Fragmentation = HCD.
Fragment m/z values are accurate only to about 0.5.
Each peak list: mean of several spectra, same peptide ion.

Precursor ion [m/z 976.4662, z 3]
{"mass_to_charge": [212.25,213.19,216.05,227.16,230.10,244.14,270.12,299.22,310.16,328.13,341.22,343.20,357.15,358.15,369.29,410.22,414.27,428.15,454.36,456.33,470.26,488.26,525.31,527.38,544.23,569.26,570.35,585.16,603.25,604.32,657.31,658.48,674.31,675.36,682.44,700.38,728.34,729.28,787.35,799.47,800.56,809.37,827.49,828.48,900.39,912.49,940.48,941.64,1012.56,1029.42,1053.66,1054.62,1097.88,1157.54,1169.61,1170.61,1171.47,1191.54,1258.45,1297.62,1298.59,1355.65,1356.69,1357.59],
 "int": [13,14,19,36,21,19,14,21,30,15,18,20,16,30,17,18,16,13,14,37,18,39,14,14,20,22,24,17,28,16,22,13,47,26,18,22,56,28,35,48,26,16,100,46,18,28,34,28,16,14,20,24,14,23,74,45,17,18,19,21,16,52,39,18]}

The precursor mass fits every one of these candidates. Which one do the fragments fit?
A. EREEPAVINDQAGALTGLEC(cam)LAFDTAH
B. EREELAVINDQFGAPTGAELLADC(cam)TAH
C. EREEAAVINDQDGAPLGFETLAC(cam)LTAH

Candidate B.

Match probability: 0.99
Fragment annotation:
y2 227.16
y3-H2O 310.16
y3 328.13
b7²⁺ 414.27
y4 488.26
b4 544.23
y5 603.25
b5 657.31
y6 674.31
y6 13C 675.36
a6 700.38
b6 728.34
b6 13C 729.28
y7 787.35
a7 799.47
b7-H2O 809.37
b7 827.49
b7 13C 828.48
y8 900.39
a8 912.49
b8 940.48
y9 1029.42
b9 1054.62
y11 1157.54
b10 1169.61
b10 13C 1170.61
b11 1297.62
b11 13C 1298.59
y13 1355.65
y13 13C 1356.69